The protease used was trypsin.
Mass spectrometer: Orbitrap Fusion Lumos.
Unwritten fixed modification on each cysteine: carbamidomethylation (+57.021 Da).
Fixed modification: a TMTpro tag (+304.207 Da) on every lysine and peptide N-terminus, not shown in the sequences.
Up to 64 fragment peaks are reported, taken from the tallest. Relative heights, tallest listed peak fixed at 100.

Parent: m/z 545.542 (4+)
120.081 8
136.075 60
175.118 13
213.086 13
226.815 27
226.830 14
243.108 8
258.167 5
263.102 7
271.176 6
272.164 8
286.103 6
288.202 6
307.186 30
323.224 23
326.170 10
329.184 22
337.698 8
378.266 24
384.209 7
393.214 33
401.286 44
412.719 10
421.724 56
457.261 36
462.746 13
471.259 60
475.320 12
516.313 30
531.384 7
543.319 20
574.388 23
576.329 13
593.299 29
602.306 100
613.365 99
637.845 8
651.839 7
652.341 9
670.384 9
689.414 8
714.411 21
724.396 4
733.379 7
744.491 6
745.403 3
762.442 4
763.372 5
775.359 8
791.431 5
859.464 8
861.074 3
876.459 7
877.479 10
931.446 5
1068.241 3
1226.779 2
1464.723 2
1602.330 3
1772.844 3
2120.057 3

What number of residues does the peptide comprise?
The peptide has 16 residues.

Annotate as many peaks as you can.
y1 175.118; y2 288.202; y3 401.286; y4 516.313; y5 613.365; y5++ 307.186; y6 714.411; y7 877.479; b2 543.319; b2++ 272.164; b3++ 329.184; b4++ 393.214; b5++ 421.724; b6++ 471.259; b8++ 602.306; b9++ 651.839; y2-NH3 271.176; y7-H2O 859.464; b4-H2O++ 384.209; b5-H2O++ 412.719; b6-NH3++ 462.746; b8-H2O++ 593.299; a1 378.266; internal-PD 213.086; internal-NQ 243.108; internal-FD 263.102; internal-PDI 326.170; immonium F 120.081; immonium Y 136.075; b9++ M+1 652.341

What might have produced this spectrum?
THNQGVFDVYTPDILR
Confidence in the match: almost certain

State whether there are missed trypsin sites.
No missed sites.